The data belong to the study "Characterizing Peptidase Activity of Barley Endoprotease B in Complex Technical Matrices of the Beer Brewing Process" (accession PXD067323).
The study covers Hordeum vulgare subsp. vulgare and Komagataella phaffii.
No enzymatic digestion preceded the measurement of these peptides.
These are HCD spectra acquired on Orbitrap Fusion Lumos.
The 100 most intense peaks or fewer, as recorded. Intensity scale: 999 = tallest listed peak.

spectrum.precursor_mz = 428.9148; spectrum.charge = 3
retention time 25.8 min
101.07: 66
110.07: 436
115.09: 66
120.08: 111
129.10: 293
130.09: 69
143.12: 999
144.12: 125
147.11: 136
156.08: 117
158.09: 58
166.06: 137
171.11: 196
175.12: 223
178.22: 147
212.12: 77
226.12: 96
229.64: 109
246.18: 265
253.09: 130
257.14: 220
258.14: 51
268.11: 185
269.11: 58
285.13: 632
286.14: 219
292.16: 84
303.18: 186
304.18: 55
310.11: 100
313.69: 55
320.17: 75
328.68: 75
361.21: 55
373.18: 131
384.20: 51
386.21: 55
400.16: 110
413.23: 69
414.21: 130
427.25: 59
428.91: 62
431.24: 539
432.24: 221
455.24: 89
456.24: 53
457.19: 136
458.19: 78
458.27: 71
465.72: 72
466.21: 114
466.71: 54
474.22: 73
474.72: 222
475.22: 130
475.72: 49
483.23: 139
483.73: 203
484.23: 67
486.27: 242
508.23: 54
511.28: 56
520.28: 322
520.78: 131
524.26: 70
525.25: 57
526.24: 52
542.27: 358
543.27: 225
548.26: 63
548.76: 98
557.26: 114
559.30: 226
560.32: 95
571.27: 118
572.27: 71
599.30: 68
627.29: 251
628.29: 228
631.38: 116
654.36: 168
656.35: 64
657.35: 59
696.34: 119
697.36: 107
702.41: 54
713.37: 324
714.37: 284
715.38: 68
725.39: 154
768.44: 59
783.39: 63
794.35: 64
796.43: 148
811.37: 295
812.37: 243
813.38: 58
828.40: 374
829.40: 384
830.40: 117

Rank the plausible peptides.
* SERIPAAAKDVK | 0.99

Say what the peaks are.
147.11 y1, 246.18 y2, 361.21 y3, 631.38 y6, 702.41 y7, 373.18 b3, 486.27 b4, 292.16 b5++, 654.36 b6, 725.39 b7, 796.43 b8, 520.28 b10++, 129.10 y1-H2O, 130.09 y1-NH3, 511.28 b10-H2O++, 458.27 a4, 768.44 a8, 428.91 p+++, 520.78 b10++ M+1

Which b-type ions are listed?
b3, b4, b5, b6, b7, b8 and b10.

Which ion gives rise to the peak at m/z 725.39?
m/z 725.39 is labelled b7, which refers to the first 7 residues (SERIPAA), charge 1+.